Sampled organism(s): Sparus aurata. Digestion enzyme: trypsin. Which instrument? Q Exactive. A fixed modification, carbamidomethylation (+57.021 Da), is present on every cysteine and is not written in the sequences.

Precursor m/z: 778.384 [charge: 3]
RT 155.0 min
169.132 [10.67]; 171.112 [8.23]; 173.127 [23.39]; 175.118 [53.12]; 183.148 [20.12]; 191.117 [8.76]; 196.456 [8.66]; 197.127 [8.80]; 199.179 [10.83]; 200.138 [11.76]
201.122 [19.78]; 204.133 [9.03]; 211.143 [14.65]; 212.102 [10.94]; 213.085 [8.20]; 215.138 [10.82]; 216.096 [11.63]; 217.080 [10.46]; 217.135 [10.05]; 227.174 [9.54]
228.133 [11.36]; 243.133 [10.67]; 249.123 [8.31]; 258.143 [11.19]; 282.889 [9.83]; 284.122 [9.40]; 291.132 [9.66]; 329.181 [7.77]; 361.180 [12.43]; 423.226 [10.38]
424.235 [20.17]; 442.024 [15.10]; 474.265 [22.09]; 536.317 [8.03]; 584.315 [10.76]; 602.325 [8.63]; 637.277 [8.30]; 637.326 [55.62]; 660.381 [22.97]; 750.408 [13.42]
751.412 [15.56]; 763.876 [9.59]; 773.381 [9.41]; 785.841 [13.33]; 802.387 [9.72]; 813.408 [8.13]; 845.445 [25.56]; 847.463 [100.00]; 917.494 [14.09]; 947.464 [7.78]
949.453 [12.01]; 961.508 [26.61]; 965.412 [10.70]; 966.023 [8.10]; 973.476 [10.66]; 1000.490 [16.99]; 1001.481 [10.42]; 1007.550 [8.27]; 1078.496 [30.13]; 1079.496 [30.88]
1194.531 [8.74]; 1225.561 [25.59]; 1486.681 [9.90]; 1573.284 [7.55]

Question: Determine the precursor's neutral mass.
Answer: The m/z less the proton mass (1.00728), all multiplied by 3, is 2332.130 Da.

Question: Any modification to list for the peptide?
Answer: No.

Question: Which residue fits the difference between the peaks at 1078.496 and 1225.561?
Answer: Measured gap 147.065 versus residue mass 147.068: a match to phenylalanine (F).

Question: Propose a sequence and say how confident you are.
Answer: LGLYHSMFEFFNPLYLADR
Confidence: 0.99

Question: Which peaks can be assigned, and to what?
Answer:
171.11 → b2
175.12 → y1
183.15 → internal PL-CO
211.14 → internal PL
212.10 → internal NP
361.18 → y3
424.24 → y7++
474.27 → y4
584.32 → b5
637.33 → y5
750.41 → y6
802.39 → b7
847.46 → y7
949.45 → b8
961.51 → y8
1078.50 → b9
1079.50 → b9 isotope
1225.56 → b10
1486.68 → b12

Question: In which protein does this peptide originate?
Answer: Alpha-L-fucosidase (FUCA1, A0A671U1Y4), residues 171 to 189.

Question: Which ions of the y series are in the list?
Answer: y1, y3, y4, y5, y6, y7 and y8.

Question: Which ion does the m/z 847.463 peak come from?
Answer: At m/z 847.463 the ion is y7, which denotes the last 7 residues (PLYLADR), charge 1+.